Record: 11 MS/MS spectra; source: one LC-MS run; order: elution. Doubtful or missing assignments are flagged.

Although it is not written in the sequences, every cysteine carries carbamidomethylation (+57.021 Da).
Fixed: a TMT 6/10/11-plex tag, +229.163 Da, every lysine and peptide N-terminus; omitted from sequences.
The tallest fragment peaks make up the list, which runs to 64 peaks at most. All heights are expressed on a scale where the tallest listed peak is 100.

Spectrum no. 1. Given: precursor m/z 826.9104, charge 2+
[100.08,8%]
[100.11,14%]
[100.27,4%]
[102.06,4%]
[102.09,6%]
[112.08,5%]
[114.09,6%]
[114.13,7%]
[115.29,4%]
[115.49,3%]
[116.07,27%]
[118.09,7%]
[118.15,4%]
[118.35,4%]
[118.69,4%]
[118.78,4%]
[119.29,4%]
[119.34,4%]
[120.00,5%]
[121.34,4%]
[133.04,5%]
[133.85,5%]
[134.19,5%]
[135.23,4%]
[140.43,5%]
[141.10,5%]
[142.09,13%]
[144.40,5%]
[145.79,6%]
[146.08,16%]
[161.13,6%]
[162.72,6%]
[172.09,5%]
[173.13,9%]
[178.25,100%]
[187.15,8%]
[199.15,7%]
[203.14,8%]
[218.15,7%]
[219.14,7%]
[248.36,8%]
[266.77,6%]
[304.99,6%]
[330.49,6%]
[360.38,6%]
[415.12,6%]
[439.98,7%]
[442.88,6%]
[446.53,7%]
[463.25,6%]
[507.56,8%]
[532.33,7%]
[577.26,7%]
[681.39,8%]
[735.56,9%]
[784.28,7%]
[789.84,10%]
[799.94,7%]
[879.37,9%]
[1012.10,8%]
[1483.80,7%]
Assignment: no reliable match

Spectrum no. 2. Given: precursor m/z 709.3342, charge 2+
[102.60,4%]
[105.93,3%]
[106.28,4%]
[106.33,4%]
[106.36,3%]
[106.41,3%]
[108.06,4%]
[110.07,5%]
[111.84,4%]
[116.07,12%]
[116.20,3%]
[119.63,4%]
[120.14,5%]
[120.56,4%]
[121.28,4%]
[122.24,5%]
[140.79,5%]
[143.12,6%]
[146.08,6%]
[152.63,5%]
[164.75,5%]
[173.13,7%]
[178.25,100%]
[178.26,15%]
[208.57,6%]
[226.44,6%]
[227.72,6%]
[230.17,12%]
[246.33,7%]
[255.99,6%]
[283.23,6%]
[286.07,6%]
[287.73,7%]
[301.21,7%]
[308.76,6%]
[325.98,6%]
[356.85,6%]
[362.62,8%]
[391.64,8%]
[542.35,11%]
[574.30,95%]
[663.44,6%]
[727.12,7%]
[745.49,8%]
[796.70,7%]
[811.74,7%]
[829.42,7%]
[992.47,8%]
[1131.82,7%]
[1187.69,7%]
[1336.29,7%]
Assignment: not identified

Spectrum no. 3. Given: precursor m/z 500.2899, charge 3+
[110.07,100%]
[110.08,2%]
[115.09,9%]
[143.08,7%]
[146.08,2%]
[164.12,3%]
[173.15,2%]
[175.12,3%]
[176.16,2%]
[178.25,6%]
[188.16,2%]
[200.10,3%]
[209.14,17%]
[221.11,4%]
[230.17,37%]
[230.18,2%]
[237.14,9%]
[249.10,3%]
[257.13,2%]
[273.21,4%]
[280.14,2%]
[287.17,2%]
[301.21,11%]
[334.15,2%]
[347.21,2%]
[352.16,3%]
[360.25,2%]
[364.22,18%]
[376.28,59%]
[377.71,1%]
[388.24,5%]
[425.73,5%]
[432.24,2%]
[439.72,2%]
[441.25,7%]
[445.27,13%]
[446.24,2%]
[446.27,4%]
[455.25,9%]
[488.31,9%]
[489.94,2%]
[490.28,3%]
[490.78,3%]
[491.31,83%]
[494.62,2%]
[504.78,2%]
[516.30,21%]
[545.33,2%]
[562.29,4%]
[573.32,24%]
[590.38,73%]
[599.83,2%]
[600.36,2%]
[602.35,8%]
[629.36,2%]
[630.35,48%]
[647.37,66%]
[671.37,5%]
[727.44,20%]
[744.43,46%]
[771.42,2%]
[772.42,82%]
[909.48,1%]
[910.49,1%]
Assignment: no confident match

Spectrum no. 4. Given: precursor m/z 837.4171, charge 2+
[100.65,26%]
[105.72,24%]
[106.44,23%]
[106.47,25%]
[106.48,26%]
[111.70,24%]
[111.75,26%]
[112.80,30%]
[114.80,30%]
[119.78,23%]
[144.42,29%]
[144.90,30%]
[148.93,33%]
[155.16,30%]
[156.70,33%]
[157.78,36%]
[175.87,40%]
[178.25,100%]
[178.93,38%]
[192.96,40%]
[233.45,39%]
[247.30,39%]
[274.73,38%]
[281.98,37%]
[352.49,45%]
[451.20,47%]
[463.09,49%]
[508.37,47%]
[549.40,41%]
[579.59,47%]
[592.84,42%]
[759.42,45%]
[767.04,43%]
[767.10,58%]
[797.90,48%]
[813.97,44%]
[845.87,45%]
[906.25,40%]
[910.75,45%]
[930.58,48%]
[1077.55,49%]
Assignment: not identified

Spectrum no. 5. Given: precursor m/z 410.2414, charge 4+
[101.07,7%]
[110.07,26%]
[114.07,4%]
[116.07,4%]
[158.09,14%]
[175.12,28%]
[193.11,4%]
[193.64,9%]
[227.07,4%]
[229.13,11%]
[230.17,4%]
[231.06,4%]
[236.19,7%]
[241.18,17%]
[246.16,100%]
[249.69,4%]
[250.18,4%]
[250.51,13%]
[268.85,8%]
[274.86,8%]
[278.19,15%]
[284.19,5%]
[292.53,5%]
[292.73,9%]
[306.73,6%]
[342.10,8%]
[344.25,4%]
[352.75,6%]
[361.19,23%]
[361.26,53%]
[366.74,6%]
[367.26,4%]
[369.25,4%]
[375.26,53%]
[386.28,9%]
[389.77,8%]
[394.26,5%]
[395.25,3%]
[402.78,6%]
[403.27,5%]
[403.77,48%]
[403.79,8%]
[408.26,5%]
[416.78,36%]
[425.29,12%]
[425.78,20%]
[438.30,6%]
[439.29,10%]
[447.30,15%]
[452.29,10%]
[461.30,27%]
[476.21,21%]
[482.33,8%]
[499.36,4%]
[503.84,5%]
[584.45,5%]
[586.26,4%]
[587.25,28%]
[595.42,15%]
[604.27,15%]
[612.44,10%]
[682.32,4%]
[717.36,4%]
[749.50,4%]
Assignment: RIIHTALQDDAR - 99%
Error: +9.3 ppm
Explained intensity: 65%
Protein match: RNA-binding protein KhpB (khpB, B8G0L4)
Position in protein: 176-187
Identified fragments: 101.07 = imm(Q), 110.07 = imm(H), 158.09 = y1-NH3, 175.12 = y1, 193.64 = b1++, 229.13 = y2-NH3, 230.17 = intact tag, 231.06 = int. DD, 241.18 = b2-H2O++, 246.16 = y2, 250.18 = b2++, 250.51 = b4+++, 284.19 = b5+++, 306.73 = b3++, 361.19 = y3, 366.74 = b4-NH3++, 375.26 = b4++, 386.28 = b1, 416.78 = b5-H2O++, 425.78 = b5++, 452.29 = b6-H2O++, 461.30 = b6++, 476.21 = y4, 482.33 = b2-NH3, 499.36 = b2, 584.45 = a3, 586.26 = y5-H2O, 587.25 = y5-NH3, 595.42 = b3-NH3, 604.27 = y5, 612.44 = b3, 717.36 = y6, 749.50 = b4

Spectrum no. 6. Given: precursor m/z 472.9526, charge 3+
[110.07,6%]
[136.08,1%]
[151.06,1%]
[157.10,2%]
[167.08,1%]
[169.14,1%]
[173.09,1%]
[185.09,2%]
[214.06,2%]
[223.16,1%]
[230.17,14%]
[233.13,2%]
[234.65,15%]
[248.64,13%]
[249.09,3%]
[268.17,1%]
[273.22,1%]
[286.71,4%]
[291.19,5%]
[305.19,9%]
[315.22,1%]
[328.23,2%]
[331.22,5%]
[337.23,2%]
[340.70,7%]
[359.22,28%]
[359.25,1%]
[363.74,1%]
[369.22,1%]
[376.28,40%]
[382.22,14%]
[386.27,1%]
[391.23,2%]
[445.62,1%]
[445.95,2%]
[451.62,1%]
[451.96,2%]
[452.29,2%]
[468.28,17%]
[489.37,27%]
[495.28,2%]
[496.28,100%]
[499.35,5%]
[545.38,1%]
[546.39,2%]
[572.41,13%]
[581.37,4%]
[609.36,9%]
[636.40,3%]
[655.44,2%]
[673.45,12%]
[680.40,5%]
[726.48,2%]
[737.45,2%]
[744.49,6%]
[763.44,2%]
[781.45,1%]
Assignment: EHIATM[+15.9949]IK - 99%
Error: +10.4 ppm
Explained intensity: 84%
Protein match: GCN5-related N-acetyltransferase (Dhaf_2123, B8FS21)
Position in protein: 53-60
Identified fragments: 110.07 = imm(H), 173.09 = int. AT, 230.17 = intact tag, 248.64 = b2++, 249.09 = int. TM[+15.9949], 305.19 = b3++, 331.22 = a1, 340.70 = b4++, 359.22 = b1, 359.25 = y1-NH3, 376.28 = y1, 382.22 = b5-H2O++, 391.23 = b5++, 451.62 = precursor-CH4SO+++, 451.96 = precursor-CH4SO+++ 13C, 452.29 = y6-H2O++, 468.28 = a2, 489.37 = y2, 496.28 = b2, 572.41 = y3-CH4SO, 581.37 = a3, 609.36 = b3, 636.40 = y3, 673.45 = y4-CH4SO, 680.40 = b4, 737.45 = y4, 744.49 = y5-CH4SO, 763.44 = b5-H2O, 781.45 = b5

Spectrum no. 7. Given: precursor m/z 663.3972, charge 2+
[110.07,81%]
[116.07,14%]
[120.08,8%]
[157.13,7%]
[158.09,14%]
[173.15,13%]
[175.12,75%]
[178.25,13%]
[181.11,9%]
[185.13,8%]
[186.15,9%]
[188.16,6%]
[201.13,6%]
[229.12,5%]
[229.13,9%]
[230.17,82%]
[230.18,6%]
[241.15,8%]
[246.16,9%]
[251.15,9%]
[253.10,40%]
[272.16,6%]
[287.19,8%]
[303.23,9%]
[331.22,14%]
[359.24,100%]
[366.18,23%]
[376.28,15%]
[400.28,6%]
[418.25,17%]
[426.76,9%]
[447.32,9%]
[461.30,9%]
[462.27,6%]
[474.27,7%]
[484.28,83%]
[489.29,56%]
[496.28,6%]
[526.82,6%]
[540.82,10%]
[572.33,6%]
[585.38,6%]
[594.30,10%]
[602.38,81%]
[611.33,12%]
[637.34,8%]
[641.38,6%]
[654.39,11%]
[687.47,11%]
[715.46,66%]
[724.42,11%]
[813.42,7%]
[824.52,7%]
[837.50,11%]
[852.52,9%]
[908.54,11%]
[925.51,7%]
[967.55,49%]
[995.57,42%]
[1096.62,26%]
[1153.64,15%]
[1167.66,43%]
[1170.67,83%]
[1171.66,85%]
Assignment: TSALLHDIAR - 99%
Error: +10.0 ppm
Explained intensity: 70%
Protein match: Metal dependent phosphohydrolase (Dhaf_3139, B8G0A1)
Position in protein: 265-274
Identified fragments: 110.07 = imm(H), 157.13 = int. AL-CO, 158.09 = y1-NH3, 175.12 = y1, 185.13 = int. AL, 201.13 = int. DI-CO, 229.12 = int. DI, 229.13 = y2-NH3, 230.17 = intact tag, 246.16 = y2, 251.15 = int. LH, 253.10 = int. HD, 272.16 = int. SAL, 303.23 = a1, 331.22 = b1, 359.24 = y3, 366.18 = int. LHD, 418.25 = b2, 426.76 = b6++, 461.30 = a3, 474.27 = y4, 484.28 = b7++, 489.29 = b3, 540.82 = b8++, 594.30 = y5-NH3, 602.38 = b4, 611.33 = y5, 654.39 = precursor-H2O++, 687.47 = a5, 715.46 = b5, 724.42 = y6, 824.52 = a6, 837.50 = y7, 852.52 = b6, 908.54 = y8, 967.55 = b7, 995.57 = y9

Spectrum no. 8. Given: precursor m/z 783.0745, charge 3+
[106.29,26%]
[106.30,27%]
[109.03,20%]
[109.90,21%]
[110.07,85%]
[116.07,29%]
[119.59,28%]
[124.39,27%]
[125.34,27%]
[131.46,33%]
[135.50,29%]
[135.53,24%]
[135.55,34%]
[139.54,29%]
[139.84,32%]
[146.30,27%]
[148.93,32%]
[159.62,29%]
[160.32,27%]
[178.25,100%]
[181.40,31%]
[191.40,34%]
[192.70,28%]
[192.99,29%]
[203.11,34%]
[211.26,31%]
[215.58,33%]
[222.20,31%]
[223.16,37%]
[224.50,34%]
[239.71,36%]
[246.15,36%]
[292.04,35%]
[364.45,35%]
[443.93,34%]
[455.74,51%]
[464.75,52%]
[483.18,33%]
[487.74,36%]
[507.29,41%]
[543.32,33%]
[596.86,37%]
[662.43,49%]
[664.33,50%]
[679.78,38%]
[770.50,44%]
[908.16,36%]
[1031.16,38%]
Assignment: no peptide assigned

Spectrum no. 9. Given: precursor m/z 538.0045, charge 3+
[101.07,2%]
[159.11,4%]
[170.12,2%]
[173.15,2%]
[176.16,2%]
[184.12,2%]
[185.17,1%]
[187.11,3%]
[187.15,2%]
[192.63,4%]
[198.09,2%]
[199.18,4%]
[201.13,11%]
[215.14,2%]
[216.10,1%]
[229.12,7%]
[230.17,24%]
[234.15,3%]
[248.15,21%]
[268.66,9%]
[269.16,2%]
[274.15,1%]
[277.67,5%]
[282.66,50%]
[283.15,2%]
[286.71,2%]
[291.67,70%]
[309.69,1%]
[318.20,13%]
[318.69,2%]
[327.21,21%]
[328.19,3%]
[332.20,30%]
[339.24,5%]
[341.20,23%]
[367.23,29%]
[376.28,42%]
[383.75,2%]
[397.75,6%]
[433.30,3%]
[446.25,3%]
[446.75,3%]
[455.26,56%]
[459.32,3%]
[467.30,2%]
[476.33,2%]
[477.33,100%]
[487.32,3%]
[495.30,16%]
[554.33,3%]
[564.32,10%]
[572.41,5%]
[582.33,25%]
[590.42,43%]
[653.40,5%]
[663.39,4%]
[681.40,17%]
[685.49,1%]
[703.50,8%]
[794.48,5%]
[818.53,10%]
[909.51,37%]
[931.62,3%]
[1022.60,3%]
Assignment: HQSVLDILTK - 99%
Error: +9.6 ppm
Explained intensity: 90%
Protein match: DUF1573 domain-containing protein (Dhaf_0391, B8G1T5)
Position in protein: 19-28
Identified fragments: 101.07 = imm(Q), 159.11 = int. SV-CO, 184.12 = b1++, 187.11 = int. SV, 187.15 = int. LT-CO, 198.09 = int. QS-H2O, 201.13 = int. LD-CO, 215.14 = int. LT, 216.10 = int. QS, 229.12 = int. LD, 230.17 = intact tag, 248.15 = b2++, 282.66 = b3-H2O++, 283.15 = b3-NH3++, 286.71 = y3-H2O++, 291.67 = b3++, 328.19 = int. VLD, 332.20 = b4-H2O++, 339.24 = a1, 341.20 = b4++, 367.23 = b1, 376.28 = y1, 397.75 = b5++, 446.25 = b6-H2O++, 446.75 = b6-NH3++, 455.26 = b6++, 459.32 = y2-H2O, 467.30 = a2, 477.33 = y2, 495.30 = b2, 554.33 = a3, 564.32 = b3-H2O, 572.41 = y3-H2O, 582.33 = b3, 590.42 = y3, 653.40 = a4, 663.39 = b4-H2O, 681.40 = b4, 685.49 = y4-H2O, 703.50 = y4, 794.48 = b5, 818.53 = y5, 909.51 = b6, 931.62 = y6, 1022.60 = b7

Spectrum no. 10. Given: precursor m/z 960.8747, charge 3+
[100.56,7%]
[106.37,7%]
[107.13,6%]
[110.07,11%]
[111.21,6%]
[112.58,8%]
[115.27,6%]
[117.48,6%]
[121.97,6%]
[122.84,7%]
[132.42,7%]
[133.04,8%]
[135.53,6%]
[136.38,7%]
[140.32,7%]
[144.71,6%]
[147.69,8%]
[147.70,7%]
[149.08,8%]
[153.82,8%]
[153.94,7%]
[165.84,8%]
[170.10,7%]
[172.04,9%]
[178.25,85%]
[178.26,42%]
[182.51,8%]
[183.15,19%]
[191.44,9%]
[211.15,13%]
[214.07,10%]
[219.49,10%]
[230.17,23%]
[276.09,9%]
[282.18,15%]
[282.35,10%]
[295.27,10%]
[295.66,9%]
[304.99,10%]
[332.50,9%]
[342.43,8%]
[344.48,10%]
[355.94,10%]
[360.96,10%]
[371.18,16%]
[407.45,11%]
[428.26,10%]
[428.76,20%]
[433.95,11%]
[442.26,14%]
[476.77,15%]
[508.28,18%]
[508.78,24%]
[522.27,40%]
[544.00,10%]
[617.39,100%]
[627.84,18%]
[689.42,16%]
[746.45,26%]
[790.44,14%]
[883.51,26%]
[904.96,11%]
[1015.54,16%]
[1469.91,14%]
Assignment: FQLAGHCPIALVGGGTGLIGDPSGK - 60%
Identified fragments: 110.07 = imm(H), 133.04 = imm(C(cam)), 230.17 = intact tag, 282.18 = int. PIA, 371.18 = int. CPI, 442.26 = b6++, 522.27 = b7++, 617.39 = y4, 689.42 = b4, 746.45 = b5, 883.51 = b6

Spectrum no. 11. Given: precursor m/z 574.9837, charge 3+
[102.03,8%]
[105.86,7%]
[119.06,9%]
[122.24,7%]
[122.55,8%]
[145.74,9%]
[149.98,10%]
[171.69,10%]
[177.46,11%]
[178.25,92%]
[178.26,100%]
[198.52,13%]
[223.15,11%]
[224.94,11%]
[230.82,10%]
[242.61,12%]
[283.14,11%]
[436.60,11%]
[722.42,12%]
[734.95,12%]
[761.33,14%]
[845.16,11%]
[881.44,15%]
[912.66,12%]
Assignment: no peptide assigned

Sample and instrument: Organism of origin: Desulfitobacterium hafniense DCB-2. Enzymatic digestion was performed using trypsin. Spectra from Orbitrap Fusion Lumos, fragmentation method HCD.